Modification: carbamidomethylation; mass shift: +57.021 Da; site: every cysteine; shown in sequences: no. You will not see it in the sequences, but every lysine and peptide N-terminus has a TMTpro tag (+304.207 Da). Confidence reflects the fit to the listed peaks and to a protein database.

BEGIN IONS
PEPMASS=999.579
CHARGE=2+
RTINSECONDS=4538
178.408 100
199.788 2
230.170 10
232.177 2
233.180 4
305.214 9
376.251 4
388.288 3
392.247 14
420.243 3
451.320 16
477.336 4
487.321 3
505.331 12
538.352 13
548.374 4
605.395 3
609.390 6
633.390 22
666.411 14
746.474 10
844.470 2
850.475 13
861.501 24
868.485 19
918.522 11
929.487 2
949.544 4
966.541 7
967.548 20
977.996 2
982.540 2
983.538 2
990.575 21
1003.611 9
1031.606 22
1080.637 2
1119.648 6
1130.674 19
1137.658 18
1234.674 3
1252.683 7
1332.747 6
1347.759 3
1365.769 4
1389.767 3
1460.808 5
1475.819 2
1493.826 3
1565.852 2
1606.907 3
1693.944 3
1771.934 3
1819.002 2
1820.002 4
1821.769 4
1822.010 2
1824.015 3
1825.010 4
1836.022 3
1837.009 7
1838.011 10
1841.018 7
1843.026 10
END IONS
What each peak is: 305.214 whole tag | 392.247 b1+ | 451.320 y1+ | 477.336 a2+ | 487.321 b2-H2O+ | 505.331 b2+ | 538.352 y2+ | 605.395 a3+ | 609.390 y3+ | 633.390 b3+ | 666.411 y4+ | 746.474 b4+ | 844.470 b5-NH3+ | 850.475 y5-H2O+ | 861.501 b5+ | 868.485 y5+ | 918.522 b6+ | 949.544 y6-H2O+ | 967.548 y6+ | 990.575 precursor-H2O++ | 1003.611 a7+ | 1031.606 b7+ | 1080.637 y7+ | 1119.648 y8-H2O+ | 1130.674 b8+ | 1137.658 y8+ | 1234.674 y9-H2O+ | 1252.683 y9+ | 1332.747 b9+ | 1347.759 y10-H2O+ | 1365.769 y10+ | 1389.767 b10+ | 1460.808 b11+ | 1475.819 y11-H2O+ | 1493.826 y11+ | 1606.907 y12+
Sequence: SIQLDGLVW[+15.9949]GASK [highly likely, 90%]
Modifications: oxidation on W9
Chemical formula: C78[13C]14H150N18[15N]4O26
Calculated mass: 1997.1443 Da
Bonds covered: 12 of 12
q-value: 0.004
Protein's organism: Homo sapiens

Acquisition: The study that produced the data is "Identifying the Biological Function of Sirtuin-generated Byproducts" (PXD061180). Species sampled: Homo sapiens. Experimental condition: strain: HCT116; material: cell lysate; extract: soluble fraction after 48-58 °C heat gradient; multiplexed treatments: water control, O-acetyl-ADP-ribose, ADP-ribose, nicotinamide, NAD, AMP (1 mM each). Peptides were produced with trypsin as the protease. The measurements used Orbitrap Fusion Lumos as the mass spectrometer and HCD for fragmentation.